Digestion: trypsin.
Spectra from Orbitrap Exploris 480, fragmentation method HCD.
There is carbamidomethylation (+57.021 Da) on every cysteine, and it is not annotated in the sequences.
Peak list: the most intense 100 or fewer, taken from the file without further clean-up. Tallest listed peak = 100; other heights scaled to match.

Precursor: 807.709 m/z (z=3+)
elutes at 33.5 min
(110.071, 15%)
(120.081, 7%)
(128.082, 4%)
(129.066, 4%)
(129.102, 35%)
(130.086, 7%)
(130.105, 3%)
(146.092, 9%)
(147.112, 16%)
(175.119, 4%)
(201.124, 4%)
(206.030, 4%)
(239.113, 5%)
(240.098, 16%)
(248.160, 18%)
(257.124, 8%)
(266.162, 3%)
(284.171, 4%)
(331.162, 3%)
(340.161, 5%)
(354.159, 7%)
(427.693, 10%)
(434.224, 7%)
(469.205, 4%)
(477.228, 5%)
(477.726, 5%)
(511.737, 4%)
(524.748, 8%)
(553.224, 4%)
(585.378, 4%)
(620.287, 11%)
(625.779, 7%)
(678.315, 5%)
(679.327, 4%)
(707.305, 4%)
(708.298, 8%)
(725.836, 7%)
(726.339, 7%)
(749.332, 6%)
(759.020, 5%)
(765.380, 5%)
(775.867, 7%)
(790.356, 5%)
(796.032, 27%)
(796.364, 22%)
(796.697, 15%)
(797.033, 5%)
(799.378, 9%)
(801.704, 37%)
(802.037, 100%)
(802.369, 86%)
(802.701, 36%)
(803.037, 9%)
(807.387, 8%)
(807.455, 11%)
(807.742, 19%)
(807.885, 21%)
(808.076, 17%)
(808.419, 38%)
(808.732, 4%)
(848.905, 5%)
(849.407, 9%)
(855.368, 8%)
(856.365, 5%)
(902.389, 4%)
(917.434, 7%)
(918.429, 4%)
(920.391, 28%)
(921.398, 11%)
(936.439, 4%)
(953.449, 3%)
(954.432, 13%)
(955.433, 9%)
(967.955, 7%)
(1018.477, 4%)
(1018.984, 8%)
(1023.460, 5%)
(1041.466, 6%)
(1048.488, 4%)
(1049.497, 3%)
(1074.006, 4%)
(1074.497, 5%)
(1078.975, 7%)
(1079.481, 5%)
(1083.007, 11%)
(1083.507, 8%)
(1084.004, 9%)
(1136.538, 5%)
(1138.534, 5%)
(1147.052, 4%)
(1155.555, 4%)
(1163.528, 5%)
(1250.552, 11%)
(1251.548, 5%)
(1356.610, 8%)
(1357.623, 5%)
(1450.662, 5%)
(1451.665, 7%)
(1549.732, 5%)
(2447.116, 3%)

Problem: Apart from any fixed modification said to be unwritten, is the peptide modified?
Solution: No modifications to list.

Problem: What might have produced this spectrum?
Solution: QQETTHFVSLSDKGNEGEGETK
Confidence: 99%

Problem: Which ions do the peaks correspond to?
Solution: 110.071 = imm. H; 120.081 = imm. F; 129.102 = y1-H2O; 130.086 = y1-NH3; 130.105 = y1-H2O 13C; 147.112 = y1; 201.124 = int. SL; 239.113 = b2-H2O; 240.098 = b2-NH3; 248.160 = y2; 257.124 = b2; 331.162 = int. SDK; 340.161 = int. TTH; 354.159 = b6-H2O++; 427.693 = b7-H2O++; 434.224 = y4; 469.205 = b4-H2O; 477.228 = b8-H2O++; 477.726 = b8-H2O++ 13C; 524.748 = y10++; 620.287 = y6; 625.779 = y12++; 678.315 = b12-H2O++; 679.327 = y19+++; 707.305 = b6-H2O; 708.298 = b6-NH3; 725.836 = y14++; 726.339 = y14++ 13C; 749.332 = y7; 801.704 = prec-H2O+++; 802.037 = prec-NH3+++; 802.369 = prec-NH3+++ 13C; 802.701 = prec-NH3+++ 13C2; 803.037 = prec-NH3+++ 13C3; 848.905 = y16++; 849.407 = y16++ 13C; 855.368 = b7-NH3; 856.365 = b7-NH3 13C; 902.389 = y9-H2O; 917.434 = y17++; 920.391 = y9; 921.398 = y9 13C; 953.449 = b8-H2O; 954.432 = b8-NH3; 955.433 = b8-NH3 13C; 967.955 = y18++; 1018.477 = y19++; 1018.984 = y19++ 13C; 1041.466 = b9-NH3; 1048.488 = y10; 1049.497 = y10 13C; 1074.006 = y20-H2O++; 1078.975 = b20-NH3++; 1079.481 = b20-NH3++ 13C; 1083.007 = y20++; 1083.507 = y20++ 13C; 1084.004 = y20++ 13C2; 1163.528 = y11; 1250.552 = y12; 1251.548 = y12 13C; 1356.610 = b12-NH3; 1357.623 = b12-NH3 13C; 1450.662 = y14; 1451.665 = y14 13C; 1549.732 = y15